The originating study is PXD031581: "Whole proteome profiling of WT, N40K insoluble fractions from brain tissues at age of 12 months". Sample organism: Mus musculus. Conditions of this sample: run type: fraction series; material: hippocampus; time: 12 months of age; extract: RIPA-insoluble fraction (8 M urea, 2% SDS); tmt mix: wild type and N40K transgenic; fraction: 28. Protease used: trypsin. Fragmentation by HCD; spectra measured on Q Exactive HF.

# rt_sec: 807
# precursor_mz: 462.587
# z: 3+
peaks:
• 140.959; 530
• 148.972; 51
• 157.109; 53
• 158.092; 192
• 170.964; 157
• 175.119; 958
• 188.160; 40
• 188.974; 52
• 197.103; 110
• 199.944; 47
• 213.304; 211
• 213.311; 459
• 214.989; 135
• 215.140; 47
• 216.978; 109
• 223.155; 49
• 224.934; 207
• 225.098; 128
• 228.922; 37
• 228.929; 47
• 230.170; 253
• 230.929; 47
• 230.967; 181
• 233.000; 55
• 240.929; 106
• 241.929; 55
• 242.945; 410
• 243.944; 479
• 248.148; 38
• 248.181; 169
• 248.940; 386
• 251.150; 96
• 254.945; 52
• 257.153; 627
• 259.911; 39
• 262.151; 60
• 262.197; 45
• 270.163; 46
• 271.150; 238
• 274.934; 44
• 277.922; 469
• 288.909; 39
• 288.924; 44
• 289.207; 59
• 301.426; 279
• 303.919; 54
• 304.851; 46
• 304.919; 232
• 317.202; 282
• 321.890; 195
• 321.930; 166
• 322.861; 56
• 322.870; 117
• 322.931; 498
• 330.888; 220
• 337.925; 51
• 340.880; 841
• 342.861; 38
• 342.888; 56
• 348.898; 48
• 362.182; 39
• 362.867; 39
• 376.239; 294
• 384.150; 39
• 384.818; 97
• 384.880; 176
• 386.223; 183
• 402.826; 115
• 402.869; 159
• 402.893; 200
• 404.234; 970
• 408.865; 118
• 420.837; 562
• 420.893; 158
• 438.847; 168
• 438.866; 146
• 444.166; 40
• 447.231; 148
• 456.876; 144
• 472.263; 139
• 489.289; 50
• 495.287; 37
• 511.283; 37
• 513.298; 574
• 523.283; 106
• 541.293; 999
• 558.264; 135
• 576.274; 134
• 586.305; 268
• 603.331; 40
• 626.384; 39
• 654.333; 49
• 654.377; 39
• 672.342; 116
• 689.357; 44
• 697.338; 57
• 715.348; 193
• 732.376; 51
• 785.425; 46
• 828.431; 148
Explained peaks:
175.119: y1
489.289: y4
603.331: y5
732.376: y6
317.202: b1
404.234: b2
541.293: b3
271.150: b3^2+
654.377: b4
157.109: y1-H2O
158.092: y1-NH3
472.263: y4-NH3
586.305: y5-NH3
715.348: y6-NH3
828.431: y7-NH3
386.223: b2-H2O
523.283: b3-H2O
289.207: a1
376.239: a2
513.298: a3
626.384: a4
230.170: cleaved tag
Putative peptide: [TMT6plex]-SSHLENGTRR
Chance of being right: 99%
Modified residues: a TMT 6/10/11-plex tag on the N-terminus
Calculated mass: 1384.7374 Da
Share of listed intensity explained: 34%
Cleavages seen: 7 of 9
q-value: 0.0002
From protein: Dedicator of cytokinesis protein 4 (Dock4, P59764)
Species: Mus musculus